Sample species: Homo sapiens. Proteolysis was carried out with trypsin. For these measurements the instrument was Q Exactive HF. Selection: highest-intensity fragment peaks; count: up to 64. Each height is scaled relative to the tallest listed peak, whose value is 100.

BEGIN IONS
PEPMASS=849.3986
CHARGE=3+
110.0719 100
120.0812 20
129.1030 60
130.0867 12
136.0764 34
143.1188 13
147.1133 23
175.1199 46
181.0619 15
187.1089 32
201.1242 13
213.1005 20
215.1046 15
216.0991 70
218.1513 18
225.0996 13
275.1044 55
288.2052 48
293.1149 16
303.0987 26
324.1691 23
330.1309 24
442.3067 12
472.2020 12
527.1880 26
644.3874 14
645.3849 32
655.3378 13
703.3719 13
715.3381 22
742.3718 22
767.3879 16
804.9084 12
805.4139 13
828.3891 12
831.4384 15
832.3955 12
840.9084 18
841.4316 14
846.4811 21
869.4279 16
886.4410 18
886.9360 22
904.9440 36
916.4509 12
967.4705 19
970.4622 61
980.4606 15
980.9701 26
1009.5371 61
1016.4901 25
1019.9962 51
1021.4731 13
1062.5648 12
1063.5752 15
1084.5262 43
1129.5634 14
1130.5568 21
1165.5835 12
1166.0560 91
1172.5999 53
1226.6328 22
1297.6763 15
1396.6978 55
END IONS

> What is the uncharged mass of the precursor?
M = (m/z − 1.00728) × 3 = 2545.174 Da.

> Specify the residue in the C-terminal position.
Arginine (R).

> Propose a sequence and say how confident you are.
SQYEVMAEQNRKDAEAWFTSR
How sure: secure
Other contenders: none found

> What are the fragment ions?
175.1199 = y1, 767.3879 = y6, 967.4705 = y8, 804.9084 = y13 2+, 869.4279 = y14 2+, 904.9440 = y15 2+, 970.4622 = y16 2+, 1019.9962 = y17 2+, 1084.5262 = y18 2+, 1166.0560 = y19 2+, 216.0991 = b2, 120.0812 = Imm-F, 136.0764 = Imm-Y, 805.4139 = y13 2+ iso1

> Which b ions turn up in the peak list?
b2.

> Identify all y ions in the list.
y1, y6, y8, y13, y14, y15, y16, y17, y18 and y19.

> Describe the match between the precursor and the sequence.
The mass error is +3.3 ppm, as the calculated m/z is 849.3958.

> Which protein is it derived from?
Keratin, type I cytoskeletal 19 (KRT19, P08727), residues 254 to 274.